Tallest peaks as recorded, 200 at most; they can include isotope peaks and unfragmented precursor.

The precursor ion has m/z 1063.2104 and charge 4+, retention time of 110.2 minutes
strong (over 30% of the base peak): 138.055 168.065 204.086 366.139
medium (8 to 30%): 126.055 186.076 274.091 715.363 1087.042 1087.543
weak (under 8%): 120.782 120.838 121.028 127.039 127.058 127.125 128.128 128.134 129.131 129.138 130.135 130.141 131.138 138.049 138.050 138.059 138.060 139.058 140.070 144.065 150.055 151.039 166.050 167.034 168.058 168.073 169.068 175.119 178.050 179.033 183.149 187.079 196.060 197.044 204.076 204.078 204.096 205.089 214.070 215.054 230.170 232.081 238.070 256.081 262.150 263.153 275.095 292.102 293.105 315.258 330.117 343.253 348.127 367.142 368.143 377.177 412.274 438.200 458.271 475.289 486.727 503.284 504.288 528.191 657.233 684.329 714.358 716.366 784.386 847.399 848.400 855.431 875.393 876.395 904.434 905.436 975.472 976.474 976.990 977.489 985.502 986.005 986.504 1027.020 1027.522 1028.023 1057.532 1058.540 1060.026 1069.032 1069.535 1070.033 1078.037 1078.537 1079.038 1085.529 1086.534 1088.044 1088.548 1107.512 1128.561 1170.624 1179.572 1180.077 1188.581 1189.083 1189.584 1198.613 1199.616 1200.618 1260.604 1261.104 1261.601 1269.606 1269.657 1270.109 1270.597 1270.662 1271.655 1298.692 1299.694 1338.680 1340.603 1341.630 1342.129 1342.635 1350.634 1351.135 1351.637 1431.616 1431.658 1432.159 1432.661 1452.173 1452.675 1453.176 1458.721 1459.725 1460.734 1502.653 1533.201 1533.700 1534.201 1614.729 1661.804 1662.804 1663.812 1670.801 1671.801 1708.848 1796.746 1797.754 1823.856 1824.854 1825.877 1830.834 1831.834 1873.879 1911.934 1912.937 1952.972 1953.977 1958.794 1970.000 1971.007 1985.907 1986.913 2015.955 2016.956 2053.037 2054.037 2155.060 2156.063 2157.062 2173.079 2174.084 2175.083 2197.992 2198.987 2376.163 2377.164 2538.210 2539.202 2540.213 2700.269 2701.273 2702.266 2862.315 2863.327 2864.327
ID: [TMT6plex]-LC[Carbamidomethyl]PDC[Carbamidomethyl]PLLAPLN[Glycan:HexNAc5Hex6NeuAc1]DSR via the M+1 peak
Confidence: 90%
Mods: a TMT 6/10/11-plex tag on the N-terminus, carbamidomethylation on C2, carbamidomethylation on C5 and an N-glycan of composition HexNAc5Hex6NeuAc1 on N12
Calculated monoisotopic mass: 4247.8056 Da
Cleavages seen: 8 of 14
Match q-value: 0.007
From protein: Alpha-2-HS-glycoprotein (AHSG, P12763)
Position in protein: 145-159
Taxon: Bos taurus
Precursor neutral mass: 4248.812 Da (M+1 peak)
Order taken from the database: P3-D4, P6-L7, P10-D13, S14-R15
Matched peaks: {"262.150": "y2", "343.253": "b1", "503.284": "b2", "715.363": "b4", "875.393": "b5", "1085.529": "b7", "1198.613": "b8", "1269.657": "b9", "315.258": "a1", "475.289": "a2", "847.399": "a5", "1057.532": "a7", "1170.624": "a8", "138.055": "HexNAc fragment", "144.065": "HexNAc fragment", "168.065": "HexNAc-2H2O", "186.076": "HexNAc-H2O", "204.086": "HexNAc", "274.091": "NeuAc-H2O", "292.102": "NeuAc", "366.139": "HexHexNAc", "528.191": "Hex2HexNAc", "985.502": "Y0 2+", "1087.042": "Y1 2+", "1188.581": "Y2 2+", "1269.606": "Y3 2+", "1350.634": "Y4 2+", "2173.079": "Y1", "2700.269": "Y4", "230.170": "intact tag", "127.125": "reporter", "128.128": "reporter", "128.134": "reporter", "129.131": "reporter", "129.138": "reporter", "130.135": "reporter", "130.141": "reporter", "131.138": "reporter", "139.058": "HexNAc fragment isotope", "169.068": "HexNAc-2H2O isotope", "187.079": "HexNAc-H2O isotope", "205.089": "HexNAc isotope", "263.153": "y2 isotope", "275.095": "NeuAc-H2O isotope", "293.105": "NeuAc isotope", "367.142": "HexHexNAc isotope", "368.143": "HexHexNAc 2nd isotope", "504.288": "b2 isotope", "716.366": "b4 isotope", "848.400": "a5 isotope", "876.395": "b5 isotope", "986.005": "Y0 2+ isotope", "986.504": "Y0 2+ 2nd isotope", "1058.540": "a7 isotope", "1086.534": "b7 isotope", "1087.543": "Y1 2+ isotope", "1088.044": "Y1 2+ 2nd isotope", "1088.548": "Y1 2+ 3rd isotope", "1189.083": "Y2 2+ isotope", "1189.584": "Y2 2+ 2nd isotope", "1199.616": "b8 isotope", "1200.618": "b8 2nd isotope", "1270.109": "Y3 2+ isotope", "1270.662": "b9 isotope", "1271.655": "b9 2nd isotope", "1351.135": "Y4 2+ isotope", "1351.637": "Y4 2+ 2nd isotope", "2174.084": "Y1 isotope", "2175.083": "Y1 2nd isotope", "2701.273": "Y4 isotope", "2702.266": "Y4 2nd isotope"}

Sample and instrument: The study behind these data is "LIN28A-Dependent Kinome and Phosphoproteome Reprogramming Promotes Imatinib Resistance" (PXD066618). This one is from Homo sapiens. The enzyme used for digestion was trypsin. Fragmentation was carried out by HCD, with Q Exactive Plus as the instrument.